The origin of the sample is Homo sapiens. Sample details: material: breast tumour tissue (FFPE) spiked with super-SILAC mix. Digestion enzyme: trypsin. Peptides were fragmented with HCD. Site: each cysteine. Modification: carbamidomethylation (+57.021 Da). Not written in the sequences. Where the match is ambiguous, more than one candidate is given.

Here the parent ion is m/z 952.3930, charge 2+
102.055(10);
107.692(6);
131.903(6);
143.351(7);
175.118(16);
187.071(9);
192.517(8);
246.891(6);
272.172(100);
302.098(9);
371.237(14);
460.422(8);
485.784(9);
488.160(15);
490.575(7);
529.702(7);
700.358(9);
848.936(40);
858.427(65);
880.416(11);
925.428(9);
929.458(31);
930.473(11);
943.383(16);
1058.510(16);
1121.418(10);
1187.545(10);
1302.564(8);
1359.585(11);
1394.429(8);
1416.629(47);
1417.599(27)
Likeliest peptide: AN(deam)DGEGGDEEAGTEEAVPR (99%)
Chemical formula: C74H114N22O37
Precursor error: -0.0 ppm
Intensity explained: 68%
Bonds covered: 13 of 18
Order taken from the database: A1-N2, G4-E5, G12-T13, E14-A16
Peak identities: 102.055 immonium E, 175.118 y1, 187.071 b2, 272.172 y2, 302.098 b3, 371.237 y3, 488.160 b5, 700.358 y6, 858.427 y8, 929.458 y9, 943.383 prec-H2O++, 1058.510 y10, 1187.545 y11, 1302.564 y12, 1359.585 y13, 1416.629 y14